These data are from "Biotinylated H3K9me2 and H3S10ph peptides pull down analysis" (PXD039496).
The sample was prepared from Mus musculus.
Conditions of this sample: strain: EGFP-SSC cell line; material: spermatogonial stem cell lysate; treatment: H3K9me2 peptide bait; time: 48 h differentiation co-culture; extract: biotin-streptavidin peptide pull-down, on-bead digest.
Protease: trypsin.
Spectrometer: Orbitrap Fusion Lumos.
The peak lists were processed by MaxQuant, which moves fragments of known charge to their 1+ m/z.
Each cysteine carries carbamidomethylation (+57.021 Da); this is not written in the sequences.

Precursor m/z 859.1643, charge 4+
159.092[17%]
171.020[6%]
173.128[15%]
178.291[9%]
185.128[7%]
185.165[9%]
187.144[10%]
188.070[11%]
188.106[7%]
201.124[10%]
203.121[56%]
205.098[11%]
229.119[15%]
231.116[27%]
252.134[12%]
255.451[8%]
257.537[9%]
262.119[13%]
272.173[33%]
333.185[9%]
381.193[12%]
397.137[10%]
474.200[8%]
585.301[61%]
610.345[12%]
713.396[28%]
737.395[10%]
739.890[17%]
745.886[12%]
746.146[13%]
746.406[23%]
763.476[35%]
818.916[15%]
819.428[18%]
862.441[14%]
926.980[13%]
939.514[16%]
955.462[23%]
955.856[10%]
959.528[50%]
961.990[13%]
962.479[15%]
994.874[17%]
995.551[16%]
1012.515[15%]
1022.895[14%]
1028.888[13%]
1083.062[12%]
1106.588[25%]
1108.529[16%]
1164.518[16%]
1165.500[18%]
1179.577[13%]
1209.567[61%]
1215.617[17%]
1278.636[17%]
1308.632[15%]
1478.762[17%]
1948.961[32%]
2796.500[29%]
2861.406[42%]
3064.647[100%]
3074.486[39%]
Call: VMEPDPYSDHVAAVAQSSAGSDLFVFKPSEPR (prob. 0.90)
Chemical formula: C152H229N39O50S; Bond coverage: 12 of 31; Protein match: WD repeat-containing protein 75 (Wdr75, Q3U821); Organism: Mus musculus; Observed mass: 3432.628 Da; Order not fixed by the main ion series: V1-M2, P4-V14, A15-Q16, S18-A19, G20-D22, V25-F26, P28-E30, P31-R32
Explained peaks:
159.092[17%] (none)
171.020[6%] (none)
173.128[15%] (none)
178.291[9%] (none)
185.128[7%] (none)
185.165[9%] (none)
187.144[10%] (none)
188.070[11%] (none)
188.106[7%] (none)
201.124[10%] (none)
203.121[56%] (a2)
205.098[11%] (none)
229.119[15%] (none)
231.116[27%] (b2)
252.134[12%] (none)
255.451[8%] (none)
257.537[9%] (none)
262.119[13%] (none)
272.173[33%] (y2)
333.185[9%] (none)
381.193[12%] (none)
397.137[10%] (none)
474.200[8%] (none)
585.301[61%] (y5)
610.345[12%] (y10²⁺)
713.396[28%] (y6)
737.395[10%] (none)
739.890[17%] (y13²⁺)
745.886[12%] (none)
746.146[13%] (none)
746.406[23%] (none)
763.476[35%] (none)
818.916[15%] (y15²⁺)
819.428[18%] (none)
862.441[14%] (y16²⁺)
926.980[13%] (none)
939.514[16%] (none)
955.462[23%] (none)
955.856[10%] (none)
959.528[50%] (y8)
961.990[13%] (y18²⁺)
962.479[15%] (none)
994.874[17%] (none)
995.551[16%] (none)
1012.515[15%] (none)
1022.895[14%] (none)
1028.888[13%] (none)
1083.062[12%] (none)
1106.588[25%] (y9)
1108.529[16%] (none)
1164.518[16%] (b23²⁺)
1165.500[18%] (none)
1179.577[13%] (none)
1209.567[61%] (none)
1215.617[17%] (none)
1278.636[17%] (none)
1308.632[15%] (none)
1478.762[17%] (y13)
1948.961[32%] (none)
2796.500[29%] (none)
2861.406[42%] (none)
3064.647[100%] (none)
3074.486[39%] (y29)